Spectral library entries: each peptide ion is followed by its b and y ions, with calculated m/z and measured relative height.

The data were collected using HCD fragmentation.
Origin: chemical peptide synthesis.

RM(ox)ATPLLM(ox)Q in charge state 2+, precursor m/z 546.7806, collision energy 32
147.076	563	y1
238.618	21	b4^2
287.144	53	b5^2
294.112	812	y2
343.686	59	b6^2
375.181	19	b3
400.228	90	b7^2
407.196	114	y3
476.229	275	b4
520.280	18	y4
617.333	94	y5
686.365	999	b6
799.449	901	b7
946.485	193	b8

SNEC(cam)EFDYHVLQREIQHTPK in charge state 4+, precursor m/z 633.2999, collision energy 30
147.113	141	y1
202.082	992	b2
244.166	999	y2
331.125	590	b3
345.213	121	y3
482.272	25	y4
495.948	158	y12^3
504.783	41	y8^2
550.302	483	y13^3
568.812	77	y9^2
588.644	241	y14^3
610.331	26	y5
625.354	273	y10^2
637.667	809	y15^3
674.888	396	y11^2
680.681	621	y16^3
734.025	814	y17^3
743.418	295	y12^2
777.039	270	y18^3
824.950	232	y13^2
882.463	291	y14^2
955.997	283	y15^2
1020.518	165	y16^2
1100.534	37	y17^2

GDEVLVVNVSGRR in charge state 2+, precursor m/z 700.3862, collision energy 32
173.056	147	b2
302.098	418	b3
331.220	8	y2
344.696	21	y6^2
388.242	20	y3
394.230	37	y7^2
401.167	321	b4
443.764	79	y8^2
475.274	49	y4
500.307	130	y9^2
514.251	192	b5
549.841	248	y10^2
574.342	41	y5
613.319	149	b6
613.330	149	b12^2
614.362	999	y11^2
671.875	18	y12^2
688.385	134	y6
712.388	68	b7
787.453	187	y7
886.522	135	y8
925.499	16	b9
999.606	97	y9
1098.674	9	y10
1225.654	79	b12

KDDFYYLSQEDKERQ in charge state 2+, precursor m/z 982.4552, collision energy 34
147.076	37	y1
244.129	349	b2
303.178	286	y2
359.156	392	b3
432.220	99	y3
506.225	163	b4
510.241	24	y8^2
560.315	784	y4
566.783	35	y9^2
648.315	37	y10^2
669.288	216	b5
675.342	266	y5
729.847	27	y11^2
803.381	42	y12^2
804.385	369	y6
831.370	15	b13^2
832.351	169	b6
860.894	45	y13^2
909.421	59	b14^2
932.443	225	y7
945.435	107	b7
1019.475	999	y8
1032.467	24	b8
1132.559	727	y9
1295.623	591	y10
1404.595	17	b11
1458.686	142	y11
1605.754	16	y12

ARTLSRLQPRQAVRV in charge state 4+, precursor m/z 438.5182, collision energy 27
118.086	329	y1
343.209	338	b6^2
373.256	130	y3
393.907	452	b10^3
413.256	530	y7^2
437.265	230	y11^3
442.277	169	b4
444.293	338	y4
460.272	311	b12^3
463.780	853	b8^2
474.960	166	y12^3
477.286	323	y8^2
493.295	192	b13^3
508.642	999	y13^3
512.307	158	b9^2
533.828	450	y9^2
572.352	258	y5

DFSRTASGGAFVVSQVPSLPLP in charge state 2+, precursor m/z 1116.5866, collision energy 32
116.071	302	y1
229.155	129	y2
263.103	12	b2
326.207	999	y3
439.292	138	y4
506.236	49	b4
549.254	274	b11^2
598.788	425	b12^2
607.283	29	b5
623.376	537	y6
648.323	217	b13^2
678.321	76	b6
691.839	85	b14^2
722.445	81	y7
755.868	51	b15^2
765.353	66	b7
805.402	198	b16^2
879.396	30	b9
897.444	14	b18^2
950.433	174	b10
953.987	22	b19^2
1097.501	242	b11
1196.569	281	b12
1295.638	188	b13
1382.670	43	b14
1510.729	73	b15
1609.797	116	b16

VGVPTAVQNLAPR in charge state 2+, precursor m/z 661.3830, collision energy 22
157.097	6	b2
175.119	2	y1
256.166	48	b3
272.172	54	y2
343.209	37	y3
353.218	4	b4
454.266	3	b5
456.293	3	y4
525.303	39	b6
533.804	999	y10^2
570.336	15	y5
583.338	59	y11^2
611.849	4	y12^2
624.372	20	b7
698.394	40	y6
752.430	6	b8
797.463	38	y7
866.473	3	b9
868.500	24	y8
969.548	23	y9
979.557	19	b10
1050.594	28	b11
1066.600	150	y10